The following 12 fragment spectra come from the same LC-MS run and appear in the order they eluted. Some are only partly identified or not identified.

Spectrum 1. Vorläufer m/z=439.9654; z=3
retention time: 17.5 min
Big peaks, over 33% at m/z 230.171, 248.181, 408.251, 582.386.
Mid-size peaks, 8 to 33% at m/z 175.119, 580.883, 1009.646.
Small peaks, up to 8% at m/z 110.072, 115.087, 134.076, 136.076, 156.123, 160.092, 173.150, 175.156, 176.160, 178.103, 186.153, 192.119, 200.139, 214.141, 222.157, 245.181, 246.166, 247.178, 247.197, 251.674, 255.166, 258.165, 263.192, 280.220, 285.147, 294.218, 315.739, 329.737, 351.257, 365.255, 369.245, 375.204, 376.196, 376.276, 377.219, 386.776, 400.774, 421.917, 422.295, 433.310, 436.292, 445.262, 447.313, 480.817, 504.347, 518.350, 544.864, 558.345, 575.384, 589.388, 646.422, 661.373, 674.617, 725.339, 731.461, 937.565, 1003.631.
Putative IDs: {"[+229.1629]-K[+229.1629]AAAAAK[+229.1629]": 0.90}
Ion assignments:
376.28 y1
447.31 y2
518.35 y3
589.39 y4
731.46 y6
294.22 b1(2+)
329.74 b2(2+)
365.26 b3(2+)
400.77 b4(2+)
436.29 b5(2+)
230.17 tag ion

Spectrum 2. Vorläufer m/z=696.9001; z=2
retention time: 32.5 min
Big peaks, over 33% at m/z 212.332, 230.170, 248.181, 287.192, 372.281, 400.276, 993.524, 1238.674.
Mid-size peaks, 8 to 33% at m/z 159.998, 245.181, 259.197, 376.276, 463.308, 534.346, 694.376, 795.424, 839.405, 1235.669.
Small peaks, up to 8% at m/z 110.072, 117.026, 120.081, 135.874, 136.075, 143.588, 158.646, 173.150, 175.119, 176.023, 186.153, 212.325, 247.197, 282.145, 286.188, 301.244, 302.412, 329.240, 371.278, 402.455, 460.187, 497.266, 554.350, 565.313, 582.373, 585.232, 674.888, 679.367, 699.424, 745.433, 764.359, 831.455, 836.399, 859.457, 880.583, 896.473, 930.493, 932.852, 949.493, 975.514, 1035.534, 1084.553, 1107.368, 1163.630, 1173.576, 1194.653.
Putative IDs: {"[+229.1629]-GIPTTC[+57.0215]ASK[+229.1629]": 0.99}
Ion assignments:
376.28 y1
463.31 y2
534.35 y3
694.38 y4
795.42 y5
896.47 y6
993.52 y7
497.27 y7(2+)
287.19 b1
400.28 b2
699.42 b5
859.46 b6
930.49 b7
975.51 y7-18
259.20 a1
372.28 a2
831.46 a6
460.19 int. PTTC[+57.0215]
230.17 tag ion

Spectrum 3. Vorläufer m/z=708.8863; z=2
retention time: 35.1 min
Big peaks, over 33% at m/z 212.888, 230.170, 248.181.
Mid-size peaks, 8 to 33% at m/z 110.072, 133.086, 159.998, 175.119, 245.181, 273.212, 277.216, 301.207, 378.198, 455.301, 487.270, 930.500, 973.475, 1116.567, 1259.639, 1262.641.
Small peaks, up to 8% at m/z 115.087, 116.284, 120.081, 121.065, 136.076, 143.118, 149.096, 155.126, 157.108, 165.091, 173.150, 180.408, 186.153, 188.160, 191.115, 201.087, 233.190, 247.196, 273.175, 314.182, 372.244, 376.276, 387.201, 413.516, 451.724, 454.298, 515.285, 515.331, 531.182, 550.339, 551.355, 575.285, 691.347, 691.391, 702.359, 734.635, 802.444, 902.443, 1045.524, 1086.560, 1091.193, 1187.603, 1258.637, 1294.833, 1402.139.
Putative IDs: {"[+229.1629]-AADQSAEAIVGR": 0.99}
Ion assignments:
175.12 y1
515.33 y5
802.44 y8
930.50 y9
1045.52 y10
1116.57 y11
301.21 b1
372.24 b2
487.27 b3
702.36 b5
902.44 b7
973.48 b8
1086.56 b9
157.11 y1-18
314.18 y3-17
273.21 a1
230.17 tag ion

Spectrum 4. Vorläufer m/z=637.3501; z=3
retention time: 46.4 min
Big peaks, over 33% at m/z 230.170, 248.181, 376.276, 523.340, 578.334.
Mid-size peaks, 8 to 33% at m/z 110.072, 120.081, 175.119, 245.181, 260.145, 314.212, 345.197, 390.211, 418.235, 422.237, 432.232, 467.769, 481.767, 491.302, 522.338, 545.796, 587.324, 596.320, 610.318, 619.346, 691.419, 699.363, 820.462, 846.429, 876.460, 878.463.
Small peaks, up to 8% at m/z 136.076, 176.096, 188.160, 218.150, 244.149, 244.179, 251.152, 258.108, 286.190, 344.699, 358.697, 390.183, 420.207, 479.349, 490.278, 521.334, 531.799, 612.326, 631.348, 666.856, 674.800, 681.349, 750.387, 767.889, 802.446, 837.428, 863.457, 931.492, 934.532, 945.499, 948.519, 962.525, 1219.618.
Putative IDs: {"[+229.1629]-DRQSFVQELSDK[+229.1629]": 0.99}
Ion assignments:
376.28 y1
491.30 y2
578.33 y3
691.42 y4
820.46 y5
948.52 y6
345.20 b1
251.15 b2(2+)
358.70 b4(2+)
863.46 b5
432.23 b5(2+)
962.53 b6
481.77 b6(2+)
545.80 b7(2+)
1219.62 b8
610.32 b8(2+)
666.86 b9(2+)
767.89 b11(2+)
802.45 y5-18
931.49 y6-17
612.33 b3-17
699.36 b4-17
846.43 b5-17
945.50 b6-17
934.53 a6
631.35 precursor-18(3+)
120.08 imm F
230.17 tag ion

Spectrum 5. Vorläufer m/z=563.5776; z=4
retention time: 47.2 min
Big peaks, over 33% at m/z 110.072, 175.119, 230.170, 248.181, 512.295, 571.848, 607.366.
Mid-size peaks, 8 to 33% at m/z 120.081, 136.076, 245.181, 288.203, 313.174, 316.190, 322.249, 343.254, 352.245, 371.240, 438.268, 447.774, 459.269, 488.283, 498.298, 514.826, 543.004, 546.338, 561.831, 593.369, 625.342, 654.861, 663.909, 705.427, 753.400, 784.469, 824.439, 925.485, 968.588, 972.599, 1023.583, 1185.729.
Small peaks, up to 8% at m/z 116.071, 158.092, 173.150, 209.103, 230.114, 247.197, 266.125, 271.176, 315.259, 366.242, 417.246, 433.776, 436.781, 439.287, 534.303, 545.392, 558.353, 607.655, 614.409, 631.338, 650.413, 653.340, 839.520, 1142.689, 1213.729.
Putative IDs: {"[+229.1629]-RPLLYVGGGAITAGAHAELR": 0.99}
Ion assignments:
175.12 y1
288.20 y2
417.25 y3
488.28 y4
625.34 y5
313.17 y5(2+)
753.40 y7
824.44 y8
925.49 y9
436.78 b5(2+)
514.83 b7(2+)
1142.69 b9
571.85 b9(2+)
1213.73 b10
607.37 b10(2+)
663.91 b11(2+)
158.09 y1-17
271.18 y2-17
705.43 b12-18(2+)
1185.73 a10
209.10 int. AH
230.11 int. TAG
266.13 int. GAH
110.07 imm H
136.08 imm Y
230.17 tag ion

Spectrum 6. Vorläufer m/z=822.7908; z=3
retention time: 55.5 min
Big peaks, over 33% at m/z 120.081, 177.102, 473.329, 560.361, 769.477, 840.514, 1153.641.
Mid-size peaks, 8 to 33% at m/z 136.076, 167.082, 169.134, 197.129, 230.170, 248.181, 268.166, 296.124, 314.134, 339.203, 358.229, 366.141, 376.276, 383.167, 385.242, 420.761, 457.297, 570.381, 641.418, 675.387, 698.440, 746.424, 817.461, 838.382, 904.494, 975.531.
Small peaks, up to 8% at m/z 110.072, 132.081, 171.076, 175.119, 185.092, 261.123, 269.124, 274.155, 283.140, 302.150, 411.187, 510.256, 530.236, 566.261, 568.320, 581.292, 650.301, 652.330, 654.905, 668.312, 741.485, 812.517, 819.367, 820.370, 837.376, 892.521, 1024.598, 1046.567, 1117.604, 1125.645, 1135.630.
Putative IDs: {"[+229.1629]-QVLAGAAPSEPVAAASAADSPK[+229.1629]": 0.99}
Ion assignments:
376.28 y1
473.33 y2
560.36 y3
675.39 y4
746.42 y5
817.46 y6
904.49 y7
975.53 y8
1046.57 y9
1117.60 y10
358.23 b1
457.30 b2
570.38 b3
641.42 b4
698.44 b5
769.48 b6
840.51 b7
1024.60 b9
1153.64 b10
1135.63 b10-18
741.49 a6
812.52 a7
1125.65 a10
167.08 int. PS-18
169.13 int. PV-28
185.09 int. PS
197.13 int. PV
268.17 int. PVA
296.12 int. PSE-18
314.13 int. PSE
339.20 int. PVAA
411.19 int. PSEP
510.26 int. PSEPV
581.29 int. PSEPVA
230.17 tag ion

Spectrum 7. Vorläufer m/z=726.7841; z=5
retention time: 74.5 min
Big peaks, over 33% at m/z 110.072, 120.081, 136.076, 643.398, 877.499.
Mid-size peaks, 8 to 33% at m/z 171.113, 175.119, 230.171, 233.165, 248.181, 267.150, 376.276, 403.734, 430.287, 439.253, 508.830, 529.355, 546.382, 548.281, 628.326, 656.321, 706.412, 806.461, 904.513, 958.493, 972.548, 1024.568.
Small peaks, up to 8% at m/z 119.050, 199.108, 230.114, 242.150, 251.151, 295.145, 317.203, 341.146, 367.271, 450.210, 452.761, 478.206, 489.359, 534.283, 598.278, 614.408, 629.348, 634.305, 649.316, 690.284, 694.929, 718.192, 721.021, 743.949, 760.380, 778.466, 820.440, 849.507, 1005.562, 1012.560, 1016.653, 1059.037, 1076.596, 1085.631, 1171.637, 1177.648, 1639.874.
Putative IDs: {"[+229.1629]-SLVNYAFFIGATPENHPDLHTATPTC[+57.0215]GIK[+229.1629]": 0.99}
Ion assignments:
376.28 y1
489.36 y2
546.38 y3
706.41 y4
904.51 y6
452.76 y6(2+)
1005.56 y7
1076.60 y8
1177.65 y9
1639.87 y13
820.44 y13(2+)
1059.04 y17(2+)
317.20 b1
430.29 b2
529.36 b3
643.40 b4
806.46 b5
877.50 b6
1024.57 b7
1171.64 b8
778.47 a5
849.51 a6
171.11 int. IG
199.11 int. TP
230.11 int. GAT
242.15 int. IGA
251.15 int. LH
267.15 int. FF-28
295.15 int. FF
341.15 int. PEN
478.21 int. PENH
690.28 int. PENHPD
110.07 imm H
120.08 imm F
136.08 imm Y
230.17 tag ion

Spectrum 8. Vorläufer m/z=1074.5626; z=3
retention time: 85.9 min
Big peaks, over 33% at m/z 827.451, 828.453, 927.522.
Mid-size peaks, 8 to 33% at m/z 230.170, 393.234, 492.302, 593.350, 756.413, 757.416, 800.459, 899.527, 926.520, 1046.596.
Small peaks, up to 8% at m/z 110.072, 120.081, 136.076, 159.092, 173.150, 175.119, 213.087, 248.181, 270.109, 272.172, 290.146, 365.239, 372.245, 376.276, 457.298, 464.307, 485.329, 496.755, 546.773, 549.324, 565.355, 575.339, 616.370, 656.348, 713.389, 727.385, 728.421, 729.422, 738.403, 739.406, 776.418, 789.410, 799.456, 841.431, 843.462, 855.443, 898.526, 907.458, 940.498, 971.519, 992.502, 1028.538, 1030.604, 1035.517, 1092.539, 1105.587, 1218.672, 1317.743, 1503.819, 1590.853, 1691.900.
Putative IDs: {"[+229.1629]-AALM[+15.9949]GSMQGPDLLTSWVLLHQAGQAQPR": 0.60, "[+229.1629]-AALMGSM[+15.9949]QGPDLLTSWVLLHQAGQAQPR": 0.25}
The peaks do not settle the modification site.
Ion assignments, assuming the first:
175.12 y1
272.17 y2
656.35 y6
727.39 y7
855.44 y8
992.50 y9
496.76 y9(2+)
1105.59 y10
1218.67 y11
1317.74 y12
1503.82 y13
1590.85 y14
1691.90 y15
372.25 b2
485.33 b3
776.42 b6
907.46 b7
1035.52 b8
1092.54 b9
843.46 b7-64
971.52 b8-64
1028.54 b9-64
110.07 imm H
159.09 imm W
230.17 tag ion

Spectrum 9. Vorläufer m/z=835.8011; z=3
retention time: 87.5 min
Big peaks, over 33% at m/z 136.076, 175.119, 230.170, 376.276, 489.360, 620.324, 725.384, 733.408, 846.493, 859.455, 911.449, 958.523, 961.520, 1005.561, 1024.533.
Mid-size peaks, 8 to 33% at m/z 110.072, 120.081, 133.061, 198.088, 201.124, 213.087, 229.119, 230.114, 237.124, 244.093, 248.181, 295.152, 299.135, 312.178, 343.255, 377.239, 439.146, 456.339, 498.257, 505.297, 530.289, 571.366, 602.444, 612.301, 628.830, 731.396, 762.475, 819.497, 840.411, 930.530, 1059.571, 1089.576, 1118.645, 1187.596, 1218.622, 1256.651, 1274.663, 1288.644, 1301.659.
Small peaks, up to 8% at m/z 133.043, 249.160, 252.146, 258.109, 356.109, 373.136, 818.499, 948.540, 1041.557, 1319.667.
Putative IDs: {"[+229.1629]-LLDC[+57.0215]QVTQSIIGEGC[+57.0215]ILK[+229.1629]": 0.99}
Ion assignments:
376.28 y1
489.36 y2
602.44 y3
762.48 y4
819.50 y5
948.54 y6
1005.56 y7
1118.65 y8
343.26 b1
456.34 b2
571.37 b3
731.40 b4
859.46 b5
958.52 b6
1059.57 b7
1274.66 b9
930.53 y6-18
1041.56 b7-18
1256.65 b9-18
244.09 int. GEG
133.04 imm C(cam)
230.17 tag ion
Likely also present: [+229.1629]-FQDLIDQETYIADLNWHR [z=3] - y1 175.12, y2 312.18, y3 498.26, b2 505.30, y4 612.30, b3 620.32, y5 725.38, b4 733.41, y6 840.41, b5 846.49, y7 911.45, b6 961.52, y8 1024.53, b7 1089.58, y9 1187.60, b8 1218.62, y10 1288.64, b9 1319.67

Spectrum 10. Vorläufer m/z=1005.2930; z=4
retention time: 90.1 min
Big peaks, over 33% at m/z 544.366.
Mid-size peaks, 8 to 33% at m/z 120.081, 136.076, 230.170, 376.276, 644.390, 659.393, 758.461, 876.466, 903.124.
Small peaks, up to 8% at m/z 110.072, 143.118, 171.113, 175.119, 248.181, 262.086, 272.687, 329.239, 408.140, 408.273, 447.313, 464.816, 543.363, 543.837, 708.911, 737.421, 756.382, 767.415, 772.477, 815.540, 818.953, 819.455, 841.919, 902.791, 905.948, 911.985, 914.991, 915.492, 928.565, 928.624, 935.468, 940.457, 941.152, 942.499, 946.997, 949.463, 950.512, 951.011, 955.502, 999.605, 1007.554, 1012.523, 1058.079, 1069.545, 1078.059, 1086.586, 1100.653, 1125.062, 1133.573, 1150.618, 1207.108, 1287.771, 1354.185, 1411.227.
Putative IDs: {"[+229.1629]-LRDK[+229.1629]DFNFGYNALTGQYEDLVASGILDPAK[+229.1629]": 0.90}
Ion assignments:
376.28 y1
447.31 y2
544.37 y3
272.69 y3(2+)
659.39 y4
772.48 y5
1100.65 y9
543.84 b5(2+)
914.99 b11(2+)
950.51 b12(2+)
902.79 b19(3+)
915.49 y15-18(2+)
1086.59 y19-18(2+)
143.12 int. VA-28
171.11 int. VA
408.14 int. YED
120.08 imm F
136.08 imm Y
230.17 tag ion
951.01 b12(2+) iso1

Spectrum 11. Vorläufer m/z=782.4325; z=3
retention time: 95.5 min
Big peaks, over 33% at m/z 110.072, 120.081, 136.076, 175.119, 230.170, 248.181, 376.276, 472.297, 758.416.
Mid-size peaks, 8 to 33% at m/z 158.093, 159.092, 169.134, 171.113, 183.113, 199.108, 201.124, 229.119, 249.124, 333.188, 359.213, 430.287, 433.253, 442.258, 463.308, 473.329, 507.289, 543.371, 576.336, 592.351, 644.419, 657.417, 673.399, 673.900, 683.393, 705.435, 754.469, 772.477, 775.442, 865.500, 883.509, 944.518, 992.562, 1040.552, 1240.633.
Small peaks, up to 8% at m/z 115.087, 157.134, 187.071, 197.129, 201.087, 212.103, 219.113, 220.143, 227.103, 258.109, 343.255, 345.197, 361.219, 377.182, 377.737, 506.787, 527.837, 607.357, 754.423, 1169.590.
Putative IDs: {"[+229.1629]-VTITQYGLAESAQFFVSVR": 0.99}
Ion assignments:
175.12 y1
361.22 y3
607.36 y5
754.42 y6
1040.55 y9
1169.59 y10
1240.63 y11
430.29 b2
543.37 b3
644.42 b4
772.48 b5
992.56 b7
158.09 y1-17
754.47 b5-18
120.08 imm F
136.08 imm Y
230.17 tag ion

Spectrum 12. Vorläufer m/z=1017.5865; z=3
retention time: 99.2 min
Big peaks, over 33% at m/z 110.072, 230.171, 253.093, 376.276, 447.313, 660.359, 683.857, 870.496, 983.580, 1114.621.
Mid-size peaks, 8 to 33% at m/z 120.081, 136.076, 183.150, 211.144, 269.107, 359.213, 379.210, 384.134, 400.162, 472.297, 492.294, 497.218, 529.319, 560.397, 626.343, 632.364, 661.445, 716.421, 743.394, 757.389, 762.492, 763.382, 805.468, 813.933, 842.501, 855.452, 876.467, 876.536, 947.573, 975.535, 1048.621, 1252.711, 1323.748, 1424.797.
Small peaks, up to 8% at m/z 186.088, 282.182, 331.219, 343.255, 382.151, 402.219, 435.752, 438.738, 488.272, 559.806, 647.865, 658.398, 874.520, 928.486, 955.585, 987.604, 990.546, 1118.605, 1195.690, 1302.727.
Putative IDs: {"[+229.1629]-IVESFGQQLALPLAVMHLQEQLK[+229.1629]": 0.90}
Ion assignments:
376.28 y1
874.52 y5
987.60 y6
343.26 b1
658.40 b4
805.47 b5
990.55 b7
1118.61 b8
1302.73 b10
110.07 imm H
120.08 imm F
230.17 tag ion
Likely also present: [+229.1629]-ELGMPIIMHDFLTAGFTANTTLAK[+229.1629] [z=3] - y2 447.31, b2 472.30, b3 529.32, y3 560.40, b4 660.36, y4 661.45, y5 762.49, b6 870.50, y6 876.54, y7 947.57, b7 983.58, y8 1048.62, b8 1114.62, y9 1195.69, y10 1252.71, y11 1323.75, y12 1424.80

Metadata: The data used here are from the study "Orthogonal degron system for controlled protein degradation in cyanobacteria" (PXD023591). Source species: Synechococcus elongatus PCC 7942 = FACHB-805. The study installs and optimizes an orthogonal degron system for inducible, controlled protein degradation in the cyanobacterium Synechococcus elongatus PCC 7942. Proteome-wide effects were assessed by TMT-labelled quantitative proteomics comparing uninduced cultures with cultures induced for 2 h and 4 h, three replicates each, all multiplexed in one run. Sample details: strain: PCC 7942; method: TMT labelling, nanoLC-MS/MS Q Exactive HF-X, HCD DDA; mixed conditions: uninduced, 2 h induced, 4 h induced degron system (3 replicates each). Proteins were cut into peptides with trypsin.